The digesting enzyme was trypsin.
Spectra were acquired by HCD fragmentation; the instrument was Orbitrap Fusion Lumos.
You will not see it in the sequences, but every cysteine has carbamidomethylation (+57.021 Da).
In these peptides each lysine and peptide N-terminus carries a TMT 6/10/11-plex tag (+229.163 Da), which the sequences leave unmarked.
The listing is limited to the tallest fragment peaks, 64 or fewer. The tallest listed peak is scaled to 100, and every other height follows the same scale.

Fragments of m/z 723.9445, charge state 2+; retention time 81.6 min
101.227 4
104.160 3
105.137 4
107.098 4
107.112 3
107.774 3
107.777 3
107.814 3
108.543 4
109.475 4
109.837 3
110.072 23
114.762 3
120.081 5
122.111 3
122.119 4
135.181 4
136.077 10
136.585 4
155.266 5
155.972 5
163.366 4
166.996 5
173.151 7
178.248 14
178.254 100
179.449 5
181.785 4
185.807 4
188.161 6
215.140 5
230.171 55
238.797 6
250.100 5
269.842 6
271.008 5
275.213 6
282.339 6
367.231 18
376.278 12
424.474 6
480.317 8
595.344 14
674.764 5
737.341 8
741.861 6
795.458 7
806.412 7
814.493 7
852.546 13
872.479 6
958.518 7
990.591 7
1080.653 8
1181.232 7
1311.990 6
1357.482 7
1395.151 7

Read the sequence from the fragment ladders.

Precursor m/z 723.9445 at 2+ works out to 1445.874 Da neutral mass.

Stepping through the y ions from the C-terminus, beginning from water plus a proton (19.018):
y1 376.278: +357.260 = K(+229.16)
y ion 852.546: +476.268 = an unresolved gap
y ion 1080.653: +228.107 = a gap, perhaps D + L/I, or E + V, or M + P
Taking the last y ion from MH+ leaves 366.23 = H with the terminal +229.16

b series, read from the N-terminus, beginning at a proton (1.007):
b1 367.231: +366.224 = H with the terminal +229.16
b2 480.317: +113.086 = L/I
b3 595.344: +115.027 = D
b5 795.458: +200.114 = a gap, perhaps L/I + S, or T + V
b6 958.518: +163.060 = Y
Whole peptide (MH+, less water) minus the last b ion: 470.35 = a gap, perhaps K(+229.16) + L/I

Between the cleavages of b 958.518 and y 376.278, by the precursor mass: 113.09 = L/I

What the steps support is HLD<200.114>YLK; they leave the rest open. Any L could be I.

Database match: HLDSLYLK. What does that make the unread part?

SL weighs 200.116, for the gap of 200.114.
The peptide's calculated mass is 1445.865 Da.

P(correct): 0.99
Matched peaks: 110.072 [imm(H)], 136.077 [imm(Y)], 230.171 [whole tag], 367.231 [b1], 376.278 [y1], 480.317 [b2], 595.344 [b3], 795.458 [b5], 852.546 [y5], 958.518 [b6], 1080.653 [y7]